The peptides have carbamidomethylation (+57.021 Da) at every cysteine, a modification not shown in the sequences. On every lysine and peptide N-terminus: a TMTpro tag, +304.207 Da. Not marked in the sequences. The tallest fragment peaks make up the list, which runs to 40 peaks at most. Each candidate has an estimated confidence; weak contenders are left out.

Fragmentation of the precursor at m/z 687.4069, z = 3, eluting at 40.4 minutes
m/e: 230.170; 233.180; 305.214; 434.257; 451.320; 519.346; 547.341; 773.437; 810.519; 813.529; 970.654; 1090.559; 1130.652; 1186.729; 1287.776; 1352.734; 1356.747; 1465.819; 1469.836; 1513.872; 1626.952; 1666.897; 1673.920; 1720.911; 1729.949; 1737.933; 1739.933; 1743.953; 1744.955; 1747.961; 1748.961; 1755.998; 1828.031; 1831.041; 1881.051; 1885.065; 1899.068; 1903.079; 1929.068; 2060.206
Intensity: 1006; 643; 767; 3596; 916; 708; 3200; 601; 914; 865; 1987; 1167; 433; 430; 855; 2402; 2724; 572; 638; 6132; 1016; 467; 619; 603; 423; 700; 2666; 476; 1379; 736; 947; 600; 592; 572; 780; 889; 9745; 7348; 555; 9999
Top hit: EIPETTDSKK
Match confidence: near certain, 99%
Modifications: only the fixed ones
Elemental formula: C72[13C]21H157N15[15N]6O29
Matched intensity: 44%
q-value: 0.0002
Protein: 17S U2 SnRNP complex component HTATSF1 (Htatsf1, A6KSQ2)
Position in protein: 104-113
Measured neutral mass: 2059.199 Da
Residues whose order the peaks leave open: P3-E4, T6-D7, S8-K9
Peak identities: y1 (451.320) | y3 (970.654) | y5 (1186.729) | y6 (1287.776) | y8 (1513.872) | y9 (1626.952) | b1 (434.257) | b2 (547.341) | b4 (773.437) | b7 (1090.559) | a2 (519.346) | parent (2060.206) | tag ion (305.214)

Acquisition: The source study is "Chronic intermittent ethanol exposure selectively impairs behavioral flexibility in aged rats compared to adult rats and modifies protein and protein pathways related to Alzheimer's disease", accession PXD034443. Species sampled: Rattus norvegicus. Proteins were digested with trypsin. Measured on Q Exactive HF.